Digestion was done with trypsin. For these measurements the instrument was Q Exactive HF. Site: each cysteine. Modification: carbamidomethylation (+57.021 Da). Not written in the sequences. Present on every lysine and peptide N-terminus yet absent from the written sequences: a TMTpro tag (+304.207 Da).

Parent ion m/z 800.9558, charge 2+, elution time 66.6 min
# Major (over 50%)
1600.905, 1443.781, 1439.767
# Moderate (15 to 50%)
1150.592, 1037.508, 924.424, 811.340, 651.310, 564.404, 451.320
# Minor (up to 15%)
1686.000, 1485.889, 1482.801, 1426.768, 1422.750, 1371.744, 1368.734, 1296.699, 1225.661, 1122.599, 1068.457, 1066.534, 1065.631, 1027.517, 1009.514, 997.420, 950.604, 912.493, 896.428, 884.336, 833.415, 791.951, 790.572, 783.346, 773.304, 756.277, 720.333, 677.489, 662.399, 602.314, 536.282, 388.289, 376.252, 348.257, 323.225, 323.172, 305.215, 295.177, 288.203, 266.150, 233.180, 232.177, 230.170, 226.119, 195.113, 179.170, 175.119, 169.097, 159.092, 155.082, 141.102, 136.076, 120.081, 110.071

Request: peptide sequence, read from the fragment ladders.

With a charge of 2+, the precursor at m/z 800.9558 amounts to 1599.897 Da as a neutral molecule.

y ions read from the C-terminal end; the starting point is water plus a proton (19.018):
y1 451.320: +432.302 = K(+304.21)
y2 564.404: +113.084 = L/I
y3 677.489: +113.085 = L/I
y4 790.572: +113.083 = L/I
y5 950.604: +160.032 = C(+57.02)
y6 1065.631: +115.027 = perhaps D
y7 1225.661: +160.030 = C(+57.02)
Step from the last y ion to MH+: 375.24 = A with the terminal +304.21

b ladder from the N-terminus, baseline proton = 1.007:
b1 376.252: +375.245 = A with the terminal +304.21
b2 536.282: +160.030 = C(+57.02)
b3 651.310: +115.028 = perhaps D
b4 811.340: +160.030 = C(+57.02)
b5 924.424: +113.084 = L/I
b6 1037.508: +113.084 = L/I
b7 1150.592: +113.084 = L/I
Mass difference, last b ion to MH+ minus H2O: 432.30 = K(+304.21)

From these steps alone: AC(115.028 Da)CLLLK. I and L are not distinguished.

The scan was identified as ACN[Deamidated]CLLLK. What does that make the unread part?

115.028 Da is N[Deamidated], whose residues add up to 115.027.
Total: 1599.897 Da calculated, 1599.897 Da from the precursor.

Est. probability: 99%
Fragment matches: tag ion at 305.215 | a(1) at 348.257 | b(1) at 376.252 | y(1) at 451.320 | b(2) at 536.282 | y(2) at 564.404 | b(3) at 651.310 | y(3) at 677.489 | a(4) at 783.346 | y(4) at 790.572 | precursor-H2O^2+ at 791.951 | b(4) at 811.340 | a(5) at 896.428 | b(5) at 924.424 | y(5) at 950.604 | a(6) at 1009.514 | b(6) at 1037.508 | y(6) at 1065.631 | a(7) at 1122.599 | b(7) at 1150.592 | y(7) at 1225.661 | precursor at 1600.905